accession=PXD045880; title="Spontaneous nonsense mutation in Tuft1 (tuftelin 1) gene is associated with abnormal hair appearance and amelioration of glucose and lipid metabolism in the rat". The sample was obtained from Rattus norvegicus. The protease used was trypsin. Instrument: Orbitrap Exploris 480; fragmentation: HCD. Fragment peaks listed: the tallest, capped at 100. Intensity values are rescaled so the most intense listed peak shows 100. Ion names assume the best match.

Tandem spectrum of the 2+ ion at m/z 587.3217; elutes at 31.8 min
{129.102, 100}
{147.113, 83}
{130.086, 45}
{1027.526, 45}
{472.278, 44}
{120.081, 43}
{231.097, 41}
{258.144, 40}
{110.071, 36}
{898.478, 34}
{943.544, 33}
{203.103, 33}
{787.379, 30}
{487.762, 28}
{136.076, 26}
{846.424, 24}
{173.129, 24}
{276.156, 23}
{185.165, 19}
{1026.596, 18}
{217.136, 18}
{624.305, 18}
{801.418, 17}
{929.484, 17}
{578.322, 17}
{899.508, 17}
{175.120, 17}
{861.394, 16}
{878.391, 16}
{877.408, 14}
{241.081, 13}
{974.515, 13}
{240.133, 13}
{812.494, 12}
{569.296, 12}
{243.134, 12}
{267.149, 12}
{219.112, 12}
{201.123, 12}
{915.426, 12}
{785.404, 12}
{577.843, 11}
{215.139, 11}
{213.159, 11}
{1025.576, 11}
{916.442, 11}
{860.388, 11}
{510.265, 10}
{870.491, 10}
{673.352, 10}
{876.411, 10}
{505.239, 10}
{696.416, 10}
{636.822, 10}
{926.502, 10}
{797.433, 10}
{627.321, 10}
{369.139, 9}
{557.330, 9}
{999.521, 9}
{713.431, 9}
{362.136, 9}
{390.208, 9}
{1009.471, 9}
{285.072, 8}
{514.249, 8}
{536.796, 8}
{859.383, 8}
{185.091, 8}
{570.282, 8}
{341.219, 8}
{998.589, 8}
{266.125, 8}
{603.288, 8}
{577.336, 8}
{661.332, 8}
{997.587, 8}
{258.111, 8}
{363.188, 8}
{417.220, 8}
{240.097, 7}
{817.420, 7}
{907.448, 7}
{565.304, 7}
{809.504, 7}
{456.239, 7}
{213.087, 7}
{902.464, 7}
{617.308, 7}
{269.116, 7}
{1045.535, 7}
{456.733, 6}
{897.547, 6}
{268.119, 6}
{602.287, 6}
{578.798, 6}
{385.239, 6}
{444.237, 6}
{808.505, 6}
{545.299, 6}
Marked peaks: y1 at 147.113; y2 at 276.156; y5 at 557.330; y6 at 713.431; y7 at 812.494; y8 at 943.544; y8++ at 472.278; y9++ at 536.796; b2 at 231.097; b3 at 362.136; b5 at 617.308; b7 at 785.404; b8 at 898.478; b9 at 1027.526; y1-H2O at 129.102; y1-NH3 at 130.086; y2-H2O at 258.144; y8-NH3 at 926.502; b2-H2O at 213.087; a2 at 203.103; a8 at 870.491; precursor-H2O++ at 578.322; precursor-NH3++ at 578.798
Best hit: TEMVRPALEK
Posterior probability: 0.99
Modified residues: none | Precursor mass error: +5.5 ppm | Explained intensity: 41% | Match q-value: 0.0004 | Order not shown by the fragments: P6-A7